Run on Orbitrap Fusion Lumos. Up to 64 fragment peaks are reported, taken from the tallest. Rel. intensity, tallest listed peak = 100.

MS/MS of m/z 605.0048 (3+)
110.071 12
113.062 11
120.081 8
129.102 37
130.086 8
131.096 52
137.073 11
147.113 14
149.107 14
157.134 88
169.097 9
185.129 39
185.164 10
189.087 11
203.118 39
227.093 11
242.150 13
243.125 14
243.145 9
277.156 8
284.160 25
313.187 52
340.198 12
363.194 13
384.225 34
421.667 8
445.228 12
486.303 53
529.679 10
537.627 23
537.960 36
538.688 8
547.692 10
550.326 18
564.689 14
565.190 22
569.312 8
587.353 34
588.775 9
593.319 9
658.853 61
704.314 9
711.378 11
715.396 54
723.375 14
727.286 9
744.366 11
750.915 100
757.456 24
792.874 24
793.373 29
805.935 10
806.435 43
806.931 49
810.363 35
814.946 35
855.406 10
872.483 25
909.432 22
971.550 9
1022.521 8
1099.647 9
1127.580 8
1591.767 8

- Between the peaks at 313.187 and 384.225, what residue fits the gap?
  They sit 71.038 apart, and that matches alanine (A) (residue mass 71.037).

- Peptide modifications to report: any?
  Yes - carbamidomethylation on C7.

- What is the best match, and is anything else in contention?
  #1 ALQALGC(+57.02)KVDAVTPNKK 0.99

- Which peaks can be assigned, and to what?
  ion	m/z
y1-H2O	129.102
y1-NH3	130.086
y1	147.113
a2	157.134
b2	185.129
internal LQ	242.150
internal NK	243.145
b3	313.187
internal PNK	340.198
b4	384.225
internal GC(+57.02)KV	445.228
y4	486.303
y10 2+	550.326
y5	587.353
y12 2+	658.853
y13 2+	715.396
y14 2+	750.915
y7	757.456
y15-H2O 2+	805.935
y15-NH3 2+	806.435
y15-NH3 2+ M+1	806.931
y15 2+	814.946
y8	872.483
y9	971.550
y10	1099.647
b11	1127.580

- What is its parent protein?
  DJ-1 protein homolog E (DJ1E, Q9ZV19), residues 231 to 247.

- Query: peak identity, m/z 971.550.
  The ion at m/z 971.550 is y9, corresponding to the last 9 residues (VDAVTPNKK), charge 1+.

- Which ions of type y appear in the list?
  y1, y4, y5, y7, y8, y9, y10, y12, y13, y14 and y15.

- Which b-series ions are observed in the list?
  b2, b3, b4 and b11.